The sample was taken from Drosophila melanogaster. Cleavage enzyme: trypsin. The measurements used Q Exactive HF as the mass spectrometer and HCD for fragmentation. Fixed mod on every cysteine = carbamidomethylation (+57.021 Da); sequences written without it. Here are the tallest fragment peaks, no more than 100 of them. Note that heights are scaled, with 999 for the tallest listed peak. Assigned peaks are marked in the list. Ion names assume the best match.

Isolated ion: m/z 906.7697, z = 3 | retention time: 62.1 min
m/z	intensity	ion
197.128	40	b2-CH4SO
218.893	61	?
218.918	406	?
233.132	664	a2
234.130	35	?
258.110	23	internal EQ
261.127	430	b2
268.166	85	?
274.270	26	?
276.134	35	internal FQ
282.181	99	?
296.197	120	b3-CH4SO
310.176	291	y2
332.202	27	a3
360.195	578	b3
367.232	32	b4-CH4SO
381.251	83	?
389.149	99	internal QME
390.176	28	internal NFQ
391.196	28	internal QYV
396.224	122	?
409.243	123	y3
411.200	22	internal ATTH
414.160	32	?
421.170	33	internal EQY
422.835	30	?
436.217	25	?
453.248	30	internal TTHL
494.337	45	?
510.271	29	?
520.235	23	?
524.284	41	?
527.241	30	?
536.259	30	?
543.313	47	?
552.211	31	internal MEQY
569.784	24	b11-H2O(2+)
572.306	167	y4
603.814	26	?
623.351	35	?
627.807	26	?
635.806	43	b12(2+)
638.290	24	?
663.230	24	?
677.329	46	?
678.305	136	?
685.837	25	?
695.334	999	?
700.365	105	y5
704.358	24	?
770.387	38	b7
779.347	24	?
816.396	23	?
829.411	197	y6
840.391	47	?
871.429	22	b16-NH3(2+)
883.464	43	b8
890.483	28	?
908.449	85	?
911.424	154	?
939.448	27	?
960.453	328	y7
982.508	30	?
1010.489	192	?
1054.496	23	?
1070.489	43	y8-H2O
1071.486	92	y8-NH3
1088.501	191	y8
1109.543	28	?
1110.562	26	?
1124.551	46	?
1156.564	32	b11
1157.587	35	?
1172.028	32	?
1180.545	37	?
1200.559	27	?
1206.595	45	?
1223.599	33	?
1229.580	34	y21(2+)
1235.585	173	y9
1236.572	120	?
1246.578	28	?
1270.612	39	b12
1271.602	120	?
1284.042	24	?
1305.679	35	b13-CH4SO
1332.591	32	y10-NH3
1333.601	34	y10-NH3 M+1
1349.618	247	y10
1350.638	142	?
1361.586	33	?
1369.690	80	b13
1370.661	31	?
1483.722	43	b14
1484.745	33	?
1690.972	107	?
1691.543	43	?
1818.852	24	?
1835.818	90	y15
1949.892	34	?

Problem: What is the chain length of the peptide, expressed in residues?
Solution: A total of 23 residues.

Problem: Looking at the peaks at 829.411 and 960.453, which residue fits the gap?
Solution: The gap equals 131.042 and corresponds to methionine (M), which has a residue mass of 131.040.

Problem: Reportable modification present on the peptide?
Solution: Modified: yes (oxidation on M1).

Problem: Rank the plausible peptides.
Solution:
1. M[+15.9949]LVATTHLGSENVNFQMEQYVYK [0.99]

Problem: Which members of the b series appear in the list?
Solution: b2, b3, b7, b8, b11, b12, b13 and b14.

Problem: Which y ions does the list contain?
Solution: y2, y3, y4, y5, y6, y7, y8, y9, y10, y15 and y21.

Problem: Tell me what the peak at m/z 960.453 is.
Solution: Peak m/z 960.453 -> y7: the last 7 residues (MEQYVYK), charge 1+.